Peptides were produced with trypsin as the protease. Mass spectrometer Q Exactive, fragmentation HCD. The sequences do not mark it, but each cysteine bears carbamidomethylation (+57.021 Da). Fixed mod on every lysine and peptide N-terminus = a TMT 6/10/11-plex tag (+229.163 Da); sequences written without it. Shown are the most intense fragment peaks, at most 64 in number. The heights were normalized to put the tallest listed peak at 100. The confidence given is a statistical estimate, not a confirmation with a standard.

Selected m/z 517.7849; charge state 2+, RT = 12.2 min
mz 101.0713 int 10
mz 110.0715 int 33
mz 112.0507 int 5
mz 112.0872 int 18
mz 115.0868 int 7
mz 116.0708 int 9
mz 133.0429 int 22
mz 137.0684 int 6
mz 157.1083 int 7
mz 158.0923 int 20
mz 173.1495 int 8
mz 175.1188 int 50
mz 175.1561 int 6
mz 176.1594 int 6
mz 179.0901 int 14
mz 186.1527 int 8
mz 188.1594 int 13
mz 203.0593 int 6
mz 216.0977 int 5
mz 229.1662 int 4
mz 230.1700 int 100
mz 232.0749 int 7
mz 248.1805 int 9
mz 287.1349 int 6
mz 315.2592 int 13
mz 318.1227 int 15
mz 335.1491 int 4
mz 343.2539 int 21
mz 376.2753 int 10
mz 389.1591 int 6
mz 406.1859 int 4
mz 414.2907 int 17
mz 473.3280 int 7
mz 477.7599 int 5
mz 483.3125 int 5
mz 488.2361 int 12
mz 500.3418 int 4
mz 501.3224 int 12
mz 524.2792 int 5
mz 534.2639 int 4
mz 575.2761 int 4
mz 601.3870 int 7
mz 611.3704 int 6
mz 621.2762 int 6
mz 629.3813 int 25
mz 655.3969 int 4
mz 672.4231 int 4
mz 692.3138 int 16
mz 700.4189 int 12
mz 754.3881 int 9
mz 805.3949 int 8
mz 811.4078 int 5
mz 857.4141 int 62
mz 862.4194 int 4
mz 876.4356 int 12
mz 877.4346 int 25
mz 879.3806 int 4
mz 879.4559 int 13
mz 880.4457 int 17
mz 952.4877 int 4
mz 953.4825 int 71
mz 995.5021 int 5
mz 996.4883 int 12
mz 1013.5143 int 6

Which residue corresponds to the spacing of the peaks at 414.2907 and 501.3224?
The match is serine (S): gap 87.0317, residue mass 87.0320.

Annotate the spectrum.
175.1188 = y1 +R, 335.1491 = y2 +C, 406.1859 = y3 +A, 621.2762 = y5 +SQ, 692.3138 = y6 +A, 343.2539 = b1 +L, 414.2907 = b2 +A, 501.3224 = b3 +S, 629.3813 = b4 +Q, 700.4189 = b5 +A, 157.1083 = y1-18, 158.0923 = y1-17, 318.1227 = y2-17, 389.1591 = y3-17, 483.3125 = b3-18, 611.3704 = b4-18, 315.2592 = a1, 473.3280 = a3, 601.3870 = a4, 672.4231 = a5, 287.1349 = internal ASQ, 101.0713 = imm(Q), 112.0872 = imm(R-17), 133.0429 = imm(C(cam)), 230.1700 = intact tag

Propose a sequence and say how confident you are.
1. LASQACR: almost certain

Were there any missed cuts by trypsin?
None were missed.

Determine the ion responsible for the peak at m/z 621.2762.
That peak, m/z 621.2762, is y5: the last 5 residues (SQACR), charge 1+.